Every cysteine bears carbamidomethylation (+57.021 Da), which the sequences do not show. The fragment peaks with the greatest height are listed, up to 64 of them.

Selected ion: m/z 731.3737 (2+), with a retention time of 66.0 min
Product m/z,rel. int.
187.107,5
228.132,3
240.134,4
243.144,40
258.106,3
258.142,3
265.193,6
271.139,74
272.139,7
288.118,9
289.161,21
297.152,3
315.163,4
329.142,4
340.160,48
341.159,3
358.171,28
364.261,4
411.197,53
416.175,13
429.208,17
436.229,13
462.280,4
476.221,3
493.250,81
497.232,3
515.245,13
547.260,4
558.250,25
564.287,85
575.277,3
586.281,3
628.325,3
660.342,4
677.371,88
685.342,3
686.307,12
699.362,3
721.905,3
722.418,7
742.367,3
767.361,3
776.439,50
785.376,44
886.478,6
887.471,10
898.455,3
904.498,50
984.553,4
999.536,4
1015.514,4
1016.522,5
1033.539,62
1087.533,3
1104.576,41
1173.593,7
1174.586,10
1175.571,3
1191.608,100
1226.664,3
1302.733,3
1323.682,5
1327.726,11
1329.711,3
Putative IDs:
* [Carbamyl]-GAVSAEQVIAGFNR	0.99
Modifications: carbamylation on the N-terminus
Molecular formula: C62H100N20O21
Error: -3.0 ppm
Intensity explained: 89%
From protein: Prefoldin subunit 2 (PFDN2, Q9UHV9)
Position in protein: 19-32
Precursor neutral mass: 1460.733 Da
Explained peaks: 1191.608 -> y11, 677.371 -> y6, 564.287 -> y5, 493.250 -> y4, 271.139 -> b3, 1033.539 -> y9, 411.197 -> b5-H2O, 904.498 -> y8, 776.439 -> y7, 340.160 -> b4-H2O, 785.376 -> b8, 1104.576 -> y10, 243.144 -> a3, 358.171 -> b4, 558.250 -> b6, 289.161 -> y2, 429.208 -> b5, 416.175 -> internal-SAEQ, 436.229 -> y3, 686.307 -> b7, 887.471 -> y8-NH3, 1174.586 -> y11-NH3, 288.118 -> internal-SAE, 1173.593 -> b12, 187.107 -> internal-VS, 1016.522 -> y9-NH3, 547.260 -> y5-NH3, 240.134 -> internal-AVS-H2O, 329.142 -> internal-AEQ, 660.342 -> y6-NH3, 258.106 -> internal-EQ, 258.142 -> internal-AVS, 228.132 -> internal-QV, 767.361 -> b8-H2O, 476.221 -> y4-NH3, 898.455 -> b9

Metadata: The biological material was derived from Homo sapiens. Conditions of this sample: strain: BT-474; material: cultured breast cancer cells; extract: full proteome, hydrophilic strong anion exchange fractionation; fraction: 4. Proteins were proteolysed with trypsin. Fragmentation type: HCD.